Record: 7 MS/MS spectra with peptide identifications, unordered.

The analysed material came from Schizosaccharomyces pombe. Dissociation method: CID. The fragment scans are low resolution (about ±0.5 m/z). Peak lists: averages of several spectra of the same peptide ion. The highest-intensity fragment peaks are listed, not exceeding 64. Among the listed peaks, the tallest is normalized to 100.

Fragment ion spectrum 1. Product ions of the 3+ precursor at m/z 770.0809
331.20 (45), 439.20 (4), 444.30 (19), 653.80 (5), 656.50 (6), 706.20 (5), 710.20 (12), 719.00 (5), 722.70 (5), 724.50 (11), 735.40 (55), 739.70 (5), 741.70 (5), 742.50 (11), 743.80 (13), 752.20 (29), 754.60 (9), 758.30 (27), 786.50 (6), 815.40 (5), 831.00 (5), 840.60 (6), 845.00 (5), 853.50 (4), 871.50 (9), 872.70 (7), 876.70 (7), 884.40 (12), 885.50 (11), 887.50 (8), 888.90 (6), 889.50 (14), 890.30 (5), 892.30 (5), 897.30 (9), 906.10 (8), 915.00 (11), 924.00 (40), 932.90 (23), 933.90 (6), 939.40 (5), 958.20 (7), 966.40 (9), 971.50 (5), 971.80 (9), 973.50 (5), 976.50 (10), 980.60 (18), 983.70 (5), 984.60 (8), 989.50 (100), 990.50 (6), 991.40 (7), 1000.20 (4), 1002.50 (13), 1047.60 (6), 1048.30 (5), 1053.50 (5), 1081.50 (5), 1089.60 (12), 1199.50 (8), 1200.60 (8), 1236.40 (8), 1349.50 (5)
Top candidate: LTSTIILFLSSGSEEQSALPSK 90%
Cleavages seen: 9 of 21
Annotated peaks:
989.50,b19++
331.20,y3
924.00,b18-H2O++
932.90,b18++
444.30,y4
980.60,b19-H2O++
889.50,b8
1002.50,b9
1089.60,b10
710.20,y14++
742.50,b7
724.50,b7-H2O
897.30,y17++ or b17++
871.50,b8-H2O
984.60,b9-H2O
840.60,y16++
1047.60,y20++
1081.50,b21++
653.80,y13++
845.00,b16-H2O++
971.50,y9-NH3

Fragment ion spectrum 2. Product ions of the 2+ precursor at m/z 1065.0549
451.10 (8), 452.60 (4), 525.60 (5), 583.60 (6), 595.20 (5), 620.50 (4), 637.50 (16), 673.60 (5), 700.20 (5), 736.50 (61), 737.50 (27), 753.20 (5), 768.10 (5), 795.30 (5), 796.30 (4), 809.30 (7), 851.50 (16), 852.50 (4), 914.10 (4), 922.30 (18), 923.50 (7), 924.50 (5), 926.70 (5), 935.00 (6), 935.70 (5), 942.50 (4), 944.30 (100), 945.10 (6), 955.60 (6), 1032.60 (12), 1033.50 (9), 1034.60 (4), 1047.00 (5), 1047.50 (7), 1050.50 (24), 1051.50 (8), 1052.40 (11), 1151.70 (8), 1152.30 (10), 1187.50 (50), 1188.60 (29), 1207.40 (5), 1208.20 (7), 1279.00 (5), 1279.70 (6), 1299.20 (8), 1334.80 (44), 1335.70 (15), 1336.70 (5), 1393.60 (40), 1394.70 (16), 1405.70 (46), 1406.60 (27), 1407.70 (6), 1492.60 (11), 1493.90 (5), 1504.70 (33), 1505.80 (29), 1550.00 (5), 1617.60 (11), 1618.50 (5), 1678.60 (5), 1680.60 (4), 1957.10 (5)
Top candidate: LEPTAIVAFHQADVGEYLR 99%
Cleavages seen: 13 of 18
Annotated peaks:
944.30,y17++
736.50,y6
1187.50,y10
1405.70,y12
1334.80,y11
1393.60,b13
1504.70,y13
1188.60,y10 isotope
1505.80,y13 isotope
737.50,y6 isotope
1406.60,y12 isotope
1050.50,y9
922.30,y8
851.50,y7
637.50,y5
1394.70,b13 isotope
1335.70,y11 isotope
1032.60,y9-H2O
1492.60,b14
1617.60,y14
1033.50,y9-H2O isotope
451.10,y3
1051.50,y9 isotope
809.30,y14++
935.00,y17-H2O++
1207.40,b11
1678.60,b16
1618.50,y14 isotope
1550.00,b15
795.30,b8
852.50,y7 isotope
942.50,b9

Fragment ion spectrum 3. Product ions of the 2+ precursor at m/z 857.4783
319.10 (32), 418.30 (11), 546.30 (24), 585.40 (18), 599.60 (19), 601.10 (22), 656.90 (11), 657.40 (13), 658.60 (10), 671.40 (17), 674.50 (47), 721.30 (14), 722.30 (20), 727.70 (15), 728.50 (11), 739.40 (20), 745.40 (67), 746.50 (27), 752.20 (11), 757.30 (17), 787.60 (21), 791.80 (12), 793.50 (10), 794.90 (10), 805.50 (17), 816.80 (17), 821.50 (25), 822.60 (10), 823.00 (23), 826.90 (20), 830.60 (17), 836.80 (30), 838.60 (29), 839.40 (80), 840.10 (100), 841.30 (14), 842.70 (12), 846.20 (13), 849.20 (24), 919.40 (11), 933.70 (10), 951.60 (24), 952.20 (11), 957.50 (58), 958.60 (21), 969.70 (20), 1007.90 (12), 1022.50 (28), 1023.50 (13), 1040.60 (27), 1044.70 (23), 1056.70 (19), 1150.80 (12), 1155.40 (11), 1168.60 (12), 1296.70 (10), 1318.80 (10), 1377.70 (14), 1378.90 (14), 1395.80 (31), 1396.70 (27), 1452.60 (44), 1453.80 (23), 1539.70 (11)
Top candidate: QVVETTVVLAQQVGSR 99%
Cleavages seen: 9 of 15
Annotated peaks:
839.40,b8-NH3
745.40,y7
957.50,y9
674.50,y6
319.10,y3
1395.80,b13
1022.50,b10-H2O
1040.60,b10
746.50,y7 isotope
1396.70,b13 isotope
951.60,b9-H2O
546.30,y5
958.60,y9 isotope
739.40,b7-H2O
969.70,b9
1056.70,y10
757.30,b7
1377.70,b13-H2O
1023.50,b10-H2O isotope
1168.60,b11
1539.70,b15
418.30,y4
793.50,y15++
1296.70,b12

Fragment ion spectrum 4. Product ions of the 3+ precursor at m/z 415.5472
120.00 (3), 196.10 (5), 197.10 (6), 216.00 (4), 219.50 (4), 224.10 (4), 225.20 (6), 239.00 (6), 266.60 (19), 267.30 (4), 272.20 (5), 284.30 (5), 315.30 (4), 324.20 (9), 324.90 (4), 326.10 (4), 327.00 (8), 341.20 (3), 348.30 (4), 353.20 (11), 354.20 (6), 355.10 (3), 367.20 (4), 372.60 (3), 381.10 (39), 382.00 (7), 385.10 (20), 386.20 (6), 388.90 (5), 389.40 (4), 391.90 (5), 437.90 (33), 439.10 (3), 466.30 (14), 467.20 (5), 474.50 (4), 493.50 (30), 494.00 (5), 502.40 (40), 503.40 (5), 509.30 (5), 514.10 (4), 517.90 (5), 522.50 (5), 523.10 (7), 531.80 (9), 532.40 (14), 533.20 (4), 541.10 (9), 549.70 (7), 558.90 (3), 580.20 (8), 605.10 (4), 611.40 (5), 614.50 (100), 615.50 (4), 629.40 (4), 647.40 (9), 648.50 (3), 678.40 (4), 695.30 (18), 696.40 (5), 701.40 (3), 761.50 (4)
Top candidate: QLEINDFTHK 99%
Cleavages seen: 7 of 9
Annotated peaks:
502.40,y8++
381.10,y6++
437.90,y7++
493.50,y8-H2O++
385.10,y3
266.60,y4++
695.30,b6-H2O
532.40,y4
466.30,b4-H2O
353.20,b3-H2O
647.40,y5
541.10,b9-H2O++ or b9-NH3++
324.20,y5++
386.20,y3 isotope
696.40,b6-H2O isotope
284.30,y2
120.00,imm(F)
648.50,y5 isotope

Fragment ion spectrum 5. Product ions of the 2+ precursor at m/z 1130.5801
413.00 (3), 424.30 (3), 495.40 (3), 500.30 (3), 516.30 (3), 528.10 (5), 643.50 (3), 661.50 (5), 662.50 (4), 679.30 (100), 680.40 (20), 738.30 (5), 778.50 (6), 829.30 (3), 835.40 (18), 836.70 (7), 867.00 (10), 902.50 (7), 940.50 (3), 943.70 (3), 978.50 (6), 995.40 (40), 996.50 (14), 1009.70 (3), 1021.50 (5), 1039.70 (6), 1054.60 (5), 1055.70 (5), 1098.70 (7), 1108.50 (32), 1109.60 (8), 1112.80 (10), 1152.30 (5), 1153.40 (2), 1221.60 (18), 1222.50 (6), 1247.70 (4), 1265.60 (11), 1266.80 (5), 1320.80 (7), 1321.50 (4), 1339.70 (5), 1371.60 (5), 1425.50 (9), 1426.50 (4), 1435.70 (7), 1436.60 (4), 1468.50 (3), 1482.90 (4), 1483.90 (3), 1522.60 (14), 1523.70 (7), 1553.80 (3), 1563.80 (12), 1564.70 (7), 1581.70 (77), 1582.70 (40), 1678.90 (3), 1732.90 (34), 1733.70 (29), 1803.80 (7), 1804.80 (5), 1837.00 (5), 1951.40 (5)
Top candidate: LEDVAPISDVIIC(cam)GVPSANYK 99%
Cleavages seen: 14 of 20
Annotated peaks:
679.30,y6
1581.70,b15
995.40,y9
1582.70,b15 isotope
1732.90,y16
1108.50,y10
680.40,y6 isotope
1221.60,y11
835.40,y8
1522.60,y14
996.50,y9 isotope
1563.80,b15-H2O
1265.60,b12
867.00,y16++
1425.50,b13
1109.60,y10 isotope
1320.80,y12
1523.70,y14 isotope
902.50,y17++
1564.70,b15-H2O isotope
1435.70,y13
1803.80,y17
1222.50,y11 isotope
778.50,y7
1837.00,b18
528.10,b5
1021.50,b10-H2O
738.30,b7
1804.80,y17 isotope
1426.50,b13 isotope
1247.70,b12-H2O
1436.60,y13 isotope
1009.70,y19++
500.30,a5
424.30,y3
1678.90,b16
1553.80,a15
940.50,b9

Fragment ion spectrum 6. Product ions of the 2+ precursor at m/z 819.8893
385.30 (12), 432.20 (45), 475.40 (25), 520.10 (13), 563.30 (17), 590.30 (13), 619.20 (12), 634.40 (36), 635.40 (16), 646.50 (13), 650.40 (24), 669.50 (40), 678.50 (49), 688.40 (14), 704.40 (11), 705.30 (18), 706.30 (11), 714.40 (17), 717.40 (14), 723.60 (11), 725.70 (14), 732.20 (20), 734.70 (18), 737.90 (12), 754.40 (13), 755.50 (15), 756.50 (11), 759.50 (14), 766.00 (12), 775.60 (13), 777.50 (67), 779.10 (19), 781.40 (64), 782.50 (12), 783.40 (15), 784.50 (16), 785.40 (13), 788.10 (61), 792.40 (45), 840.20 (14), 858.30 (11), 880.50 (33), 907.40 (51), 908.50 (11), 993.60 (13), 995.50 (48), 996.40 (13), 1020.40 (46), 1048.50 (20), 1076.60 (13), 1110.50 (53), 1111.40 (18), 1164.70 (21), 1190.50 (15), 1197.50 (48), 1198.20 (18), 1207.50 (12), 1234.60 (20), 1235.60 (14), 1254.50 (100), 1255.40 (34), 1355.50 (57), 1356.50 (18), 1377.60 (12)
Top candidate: LGITGSDDVM(ox)AMGIDK 99%
Cleavages seen: 11 of 15
Annotated peaks:
1254.50,y12
781.40,y7
1355.50,y13
1110.50,y10
678.50,y13++
995.50,y9
1197.50,y11
432.20,y4
634.40,y6
1255.40,y12 isotope
880.50,y8
1356.50,y13 isotope
1111.40,y10 isotope
563.30,y5
635.40,y6 isotope
759.50,b8
996.40,y9 isotope
1076.60,b11
1207.50,b12
782.50,y7 isotope
385.30,b4
1377.60,b14
858.30,b9

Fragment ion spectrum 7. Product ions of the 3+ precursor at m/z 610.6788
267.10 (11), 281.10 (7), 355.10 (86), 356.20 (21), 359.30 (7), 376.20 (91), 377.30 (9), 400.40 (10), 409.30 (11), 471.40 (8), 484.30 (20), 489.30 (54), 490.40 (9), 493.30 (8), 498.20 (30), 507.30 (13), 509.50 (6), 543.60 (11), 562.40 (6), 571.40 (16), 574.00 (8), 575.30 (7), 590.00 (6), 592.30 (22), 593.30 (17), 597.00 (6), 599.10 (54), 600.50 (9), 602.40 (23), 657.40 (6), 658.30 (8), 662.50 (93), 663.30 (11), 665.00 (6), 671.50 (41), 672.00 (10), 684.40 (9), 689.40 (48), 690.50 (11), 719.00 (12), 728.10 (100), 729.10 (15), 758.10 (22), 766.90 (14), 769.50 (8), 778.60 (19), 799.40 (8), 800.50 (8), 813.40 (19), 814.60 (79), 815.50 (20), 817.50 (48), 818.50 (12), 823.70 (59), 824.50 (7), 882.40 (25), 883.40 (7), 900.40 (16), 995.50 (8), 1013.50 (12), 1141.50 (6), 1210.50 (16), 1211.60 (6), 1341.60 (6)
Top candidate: LALGESLESIQSILTQK 99%
Cleavages seen: 13 of 16
Annotated peaks:
728.10,b14++
662.50,b13-H2O++
376.20,y3
355.10,b4
814.60,y15-H2O++
823.70,y15++
489.30,y4
817.50,y7
689.40,y6
671.50,b13++
882.40,b9-H2O
602.40,y5
758.10,y14-H2O++
356.20,b4 isotope
484.30,b5
813.40,b8
778.60,b15++
571.40,b11++ or b6
900.40,b9
766.90,y14++
507.30,b10++
719.00,b14-H2O++
818.50,y7 isotope
1013.50,b10
409.30,y7++
690.50,y6 isotope
684.40,b7
377.30,y3 isotope
490.40,y4 isotope
799.40,y7-H2O
574.00,y10++
769.50,b15-H2O++
995.50,b10-H2O
359.30,y3-NH3
883.40,b9-H2O isotope
665.00,y12-H2O++
1141.50,b11
509.50,y9++
562.40,b11-H2O++
1341.60,b13